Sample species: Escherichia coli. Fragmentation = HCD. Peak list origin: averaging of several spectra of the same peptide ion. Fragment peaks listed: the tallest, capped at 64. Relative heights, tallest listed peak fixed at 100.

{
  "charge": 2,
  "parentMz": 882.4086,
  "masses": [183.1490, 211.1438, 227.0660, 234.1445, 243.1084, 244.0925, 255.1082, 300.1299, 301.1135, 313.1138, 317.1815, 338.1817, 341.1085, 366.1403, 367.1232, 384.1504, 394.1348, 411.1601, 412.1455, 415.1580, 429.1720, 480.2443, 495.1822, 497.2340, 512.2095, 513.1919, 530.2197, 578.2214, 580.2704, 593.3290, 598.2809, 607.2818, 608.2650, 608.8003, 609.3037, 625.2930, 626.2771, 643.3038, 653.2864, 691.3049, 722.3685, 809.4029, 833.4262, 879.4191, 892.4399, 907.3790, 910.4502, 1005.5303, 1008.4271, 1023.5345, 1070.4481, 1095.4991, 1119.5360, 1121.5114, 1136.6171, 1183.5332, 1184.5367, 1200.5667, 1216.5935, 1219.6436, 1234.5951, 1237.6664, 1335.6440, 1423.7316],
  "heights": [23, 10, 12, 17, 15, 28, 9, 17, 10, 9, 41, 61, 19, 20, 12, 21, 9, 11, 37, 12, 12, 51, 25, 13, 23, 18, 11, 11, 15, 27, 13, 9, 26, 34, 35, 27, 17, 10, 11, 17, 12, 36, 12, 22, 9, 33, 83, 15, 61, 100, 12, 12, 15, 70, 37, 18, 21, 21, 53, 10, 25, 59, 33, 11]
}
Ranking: {"AGNGETILTSELYT[Phospho]SK": "medium", "AGNGETILTSELYTS[Phospho]K": "very low"}
Source protein: UPF0339 protein YegP (yegP, P76402)
Position in protein: 21-36
Taxon: Escherichia coli
Assignments (first sequence): 234.1445 [y_2], 415.1580 [y_3], 578.2214 [y_4], 691.3049 [y_5], 907.3790 [y_7], 1008.4271 [y_8], 1121.5114 [y_9], 1234.5951 [y_10], 1335.6440 [y_11], 243.1084 [b_3], 300.1299 [b_4], 429.1720 [b_5], 530.2197 [b_6], 643.3038 [b_7], 317.1815 [y_3-98], 480.2443 [y_4-98], 593.3290 [y_5-98], 722.3685 [y_6-98], 809.4029 [y_7-98], 910.4502 [y_8-98], 1023.5345 [y_9-98], 1136.6171 [y_10-98], 1216.5935 [y_10-18], 608.8003 [y_10-18^2], 1237.6664 [y_11-98], 1423.7316 [y_13-98], 411.1601 [b_5-18], 412.1455 [b_5-17], 512.2095 [b_6-18], 513.1919 [b_6-17], 625.2930 [b_7-18], 626.2771 [b_7-17], 833.4262 [precursor-98^2], 301.1135 [int NGE], 609.3037 [y_10-18^2 isotope]